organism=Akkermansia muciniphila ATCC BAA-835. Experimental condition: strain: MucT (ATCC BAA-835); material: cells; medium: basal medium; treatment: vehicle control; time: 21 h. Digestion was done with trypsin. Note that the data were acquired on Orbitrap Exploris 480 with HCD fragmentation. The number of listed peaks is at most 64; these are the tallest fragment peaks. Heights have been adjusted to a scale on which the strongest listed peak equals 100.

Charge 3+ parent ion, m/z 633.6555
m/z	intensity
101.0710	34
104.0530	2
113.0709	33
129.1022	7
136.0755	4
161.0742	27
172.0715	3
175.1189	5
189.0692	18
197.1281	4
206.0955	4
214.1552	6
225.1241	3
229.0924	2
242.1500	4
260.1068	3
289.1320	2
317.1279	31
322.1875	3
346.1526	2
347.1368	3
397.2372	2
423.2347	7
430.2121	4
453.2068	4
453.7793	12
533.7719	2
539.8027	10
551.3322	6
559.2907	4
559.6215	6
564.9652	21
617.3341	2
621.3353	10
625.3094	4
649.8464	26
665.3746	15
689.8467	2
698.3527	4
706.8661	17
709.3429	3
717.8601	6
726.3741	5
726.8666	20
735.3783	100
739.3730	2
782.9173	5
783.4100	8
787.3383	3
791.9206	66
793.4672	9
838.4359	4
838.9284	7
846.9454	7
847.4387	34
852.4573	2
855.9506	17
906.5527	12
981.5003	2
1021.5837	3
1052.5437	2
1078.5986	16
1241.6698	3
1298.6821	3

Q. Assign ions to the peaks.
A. 175.1189 y1 +R | 322.1875 y2 +F | 423.2347 y3 +T | 551.3322 y4 +K | 665.3746 y5 +N | 793.4672 y6 +K | 397.2372 y6 2+ | 906.5527 y7 +L | 453.7793 y7 2+ | 1021.5837 y8 +D | 1078.5986 y9 +G | 539.8027 y9 2+ | 1241.6698 y10 +Y | 621.3353 y10 2+ | 1298.6821 y11 +G | 649.8464 y11 2+ | 706.8661 y12 2+ +N | 735.3783 y13 2+ +G | 791.9206 y14 2+ +L | 855.9506 y15 2+ +Q | 189.0692 b2 +GM | 317.1279 b3 +Q | 430.2121 b4 +L | 698.3527 y12-NH3 2+ | 726.3741 y13-H2O 2+ | 726.8666 y13-NH3 2+ | 782.9173 y14-H2O 2+ | 783.4100 y14-NH3 2+ | 846.9454 y15-H2O 2+ | 847.4387 y15-NH3 2+ | 161.0742 a2 | 289.1320 a3 | 172.0715 internal GN | 214.1552 internal QL-CO | 229.0924 internal GNG | 242.1500 internal QL | 260.1068 internal MQ | 101.0710 Imm-Q | 104.0530 Imm-M | 136.0755 Imm-Y

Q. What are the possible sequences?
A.
1. GMQLGNGYGDLKNKTFR [99%]

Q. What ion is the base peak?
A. Peak m/z 735.3783 -> y13 2+: the last 13 residues (GNGYGDLKNKTFR), charge 2+.